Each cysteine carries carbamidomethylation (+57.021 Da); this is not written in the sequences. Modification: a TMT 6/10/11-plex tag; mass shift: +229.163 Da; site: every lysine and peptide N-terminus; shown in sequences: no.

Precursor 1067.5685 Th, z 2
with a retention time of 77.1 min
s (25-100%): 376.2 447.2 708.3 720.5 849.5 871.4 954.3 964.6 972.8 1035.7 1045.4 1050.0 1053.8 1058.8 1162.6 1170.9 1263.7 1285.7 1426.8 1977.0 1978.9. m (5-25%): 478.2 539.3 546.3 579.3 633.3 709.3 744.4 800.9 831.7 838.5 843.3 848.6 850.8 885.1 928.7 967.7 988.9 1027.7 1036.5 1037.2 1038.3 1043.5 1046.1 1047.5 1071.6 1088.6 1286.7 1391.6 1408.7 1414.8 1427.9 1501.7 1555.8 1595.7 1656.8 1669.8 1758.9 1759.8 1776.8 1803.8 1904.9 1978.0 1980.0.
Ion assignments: 376.2 -> y1 +K, 447.2 -> y2 +A, 546.3 -> y3 +V, 633.3 -> y4 +S, 720.5 -> y5 +S, 849.5 -> y6 +E, 964.6 -> y7 +D, 1162.6 -> y9 +VV, 1263.7 -> y10 +T, 1426.8 -> y11 +Y, 1555.8 -> y12 +E, 1656.8 -> y13 +T, 1803.8 -> y14 +F, 478.2 -> b2 +TF, 579.3 -> b3 +T, 708.3 -> b4 +E, 871.4 -> b5 +Y, 1071.6 -> b7 +TV, 1285.7 -> b9 +VD, 1414.8 -> b10 +E, 1501.7 -> b11 +S, 1758.9 -> b14 +SVA, 1408.7 -> y11-H2O, 1669.8 -> b13-H2O, 1058.8 -> p-H2O++, 709.3 -> b4 13C, 1286.7 -> b9 13C, 1427.9 -> y11 13C, 1759.8 -> b14 13C
Rank 1: TFTEYTVVDESSVAK (confidence 99%)
PTMs: only the fixed ones
Calculated monoisotopic mass: 2133.1247 Da
Precursor mass error: -1.1 ppm
Bonds covered: 14 of 14
Protein: All-trans-retinol dehydrogenase [NAD(+)] ADH7 (ADH7, P40394)
Protein positions: 157-171
Organism: Homo sapiens
Measured neutral mass: 2133.122 Da
Termini: one end was not made by the enzyme

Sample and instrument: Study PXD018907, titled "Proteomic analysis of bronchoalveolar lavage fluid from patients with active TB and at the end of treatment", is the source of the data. The sample material stems from Homo sapiens. The sample: material: bronchoalveolar lavage fluid supernatant; mixed groups: active TB pretreatment and end of treatment in one TMT set; extract: albumin and IgG depleted, C18 StageTip fractionated peptides; fraction: fraction 3. Peptides were produced with trypsin as the protease. Run on Orbitrap Fusion Lumos, fragmented with CID. The fragment scans are low resolution (about ±0.5 m/z).